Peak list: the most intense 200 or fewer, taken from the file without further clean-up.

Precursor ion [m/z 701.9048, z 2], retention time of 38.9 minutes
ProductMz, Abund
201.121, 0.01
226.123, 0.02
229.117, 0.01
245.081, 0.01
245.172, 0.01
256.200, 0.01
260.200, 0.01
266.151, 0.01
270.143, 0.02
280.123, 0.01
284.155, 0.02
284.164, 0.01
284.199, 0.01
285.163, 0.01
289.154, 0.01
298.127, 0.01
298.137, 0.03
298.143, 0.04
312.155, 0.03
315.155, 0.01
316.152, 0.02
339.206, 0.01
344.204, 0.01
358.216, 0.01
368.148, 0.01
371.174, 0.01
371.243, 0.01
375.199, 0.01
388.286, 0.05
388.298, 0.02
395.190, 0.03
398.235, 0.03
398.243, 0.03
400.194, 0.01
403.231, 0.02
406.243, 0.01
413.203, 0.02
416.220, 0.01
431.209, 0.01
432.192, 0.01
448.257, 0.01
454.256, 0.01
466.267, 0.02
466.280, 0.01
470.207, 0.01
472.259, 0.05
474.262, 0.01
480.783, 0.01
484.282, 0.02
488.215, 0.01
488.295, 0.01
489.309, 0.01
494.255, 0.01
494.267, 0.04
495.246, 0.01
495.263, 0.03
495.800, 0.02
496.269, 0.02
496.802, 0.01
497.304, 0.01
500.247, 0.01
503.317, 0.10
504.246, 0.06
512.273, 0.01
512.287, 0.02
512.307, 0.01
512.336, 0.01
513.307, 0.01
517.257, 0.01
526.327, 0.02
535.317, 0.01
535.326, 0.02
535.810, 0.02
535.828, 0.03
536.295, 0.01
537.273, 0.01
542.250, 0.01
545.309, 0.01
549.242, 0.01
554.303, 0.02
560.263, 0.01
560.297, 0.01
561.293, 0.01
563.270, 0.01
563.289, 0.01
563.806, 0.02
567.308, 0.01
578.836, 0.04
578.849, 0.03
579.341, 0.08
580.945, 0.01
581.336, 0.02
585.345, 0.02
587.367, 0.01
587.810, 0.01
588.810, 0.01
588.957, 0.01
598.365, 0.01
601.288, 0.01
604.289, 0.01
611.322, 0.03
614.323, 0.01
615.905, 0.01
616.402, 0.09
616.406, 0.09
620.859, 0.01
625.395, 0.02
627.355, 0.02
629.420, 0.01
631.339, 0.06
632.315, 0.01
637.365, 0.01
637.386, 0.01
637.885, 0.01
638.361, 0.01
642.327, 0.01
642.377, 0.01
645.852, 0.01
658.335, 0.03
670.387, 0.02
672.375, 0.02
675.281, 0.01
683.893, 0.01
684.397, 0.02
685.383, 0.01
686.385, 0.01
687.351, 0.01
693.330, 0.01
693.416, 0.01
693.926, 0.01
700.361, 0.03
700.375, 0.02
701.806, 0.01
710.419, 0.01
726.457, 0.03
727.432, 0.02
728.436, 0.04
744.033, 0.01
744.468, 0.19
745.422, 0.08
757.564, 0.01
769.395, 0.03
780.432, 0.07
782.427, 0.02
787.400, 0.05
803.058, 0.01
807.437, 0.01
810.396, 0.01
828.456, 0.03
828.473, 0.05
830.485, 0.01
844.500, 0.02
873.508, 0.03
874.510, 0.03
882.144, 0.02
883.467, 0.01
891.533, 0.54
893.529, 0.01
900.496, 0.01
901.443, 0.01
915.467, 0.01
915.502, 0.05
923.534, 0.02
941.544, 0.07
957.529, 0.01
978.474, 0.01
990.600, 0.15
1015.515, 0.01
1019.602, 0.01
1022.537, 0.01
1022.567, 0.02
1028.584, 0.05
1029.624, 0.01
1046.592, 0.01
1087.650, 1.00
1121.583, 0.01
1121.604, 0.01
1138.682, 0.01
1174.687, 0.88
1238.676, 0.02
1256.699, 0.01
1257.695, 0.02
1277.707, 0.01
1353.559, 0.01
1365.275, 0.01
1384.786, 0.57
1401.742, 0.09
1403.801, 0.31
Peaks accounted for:
- 201.121: a2
- 229.117: b2
- 260.200: y2
- 298.137: b3-H2O
- 316.152: b3
- 388.286: y3
- 395.190: b4-H2O
- 413.203: b4
- 472.259: int PVFQ
- 494.255: b5-H2O
- 495.800: y8 2+
- 503.317: y4
- 504.246: int FQID
- 512.273: b5
- 535.326: y9-H2O 2+
- 535.810: y9-NH3 2+
- 578.836: y10-H2O 2+
- 579.341: y10-NH3 2+
- 585.345: int PVFQI
- 616.402: y5
- 637.386: y11 2+
- 637.885: y11 2+ 13C
- 726.457: y6-H2O
- 727.432: y6-NH3
- 744.468: y6
- 769.395: b7-H2O
- 787.400: b7
- 873.508: y7-H2O
- 874.510: y7-H2O 13C
- 883.467: b8-NH3
- 891.533: y7
- 900.496: b8
- 990.600: y8
- 1015.515: b9
- 1087.650: y9
- 1174.687: y10
- 1238.676: b11-H2O
- 1256.699: b11
Putative peptide: EVSPVFQIDKIK 0.99
Modifications: none; Theoretical neutral mass: 1401.7868 Da; Precursor mass error: +5.9 ppm; Intensity explained: 52%; Order not shown by the fragments: none

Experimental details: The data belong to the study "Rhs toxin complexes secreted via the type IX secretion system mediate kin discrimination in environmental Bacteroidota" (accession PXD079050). Source organism: Chryseobacterium nematophagum. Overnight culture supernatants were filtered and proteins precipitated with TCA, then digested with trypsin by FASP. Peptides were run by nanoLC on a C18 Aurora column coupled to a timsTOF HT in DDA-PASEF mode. Sample conditions: material: culture supernatant (secreted proteins); time: overnight culture; extract: TCA precipitation. The enzyme used for digestion was trypsin. Data were collected on timsTOF HT.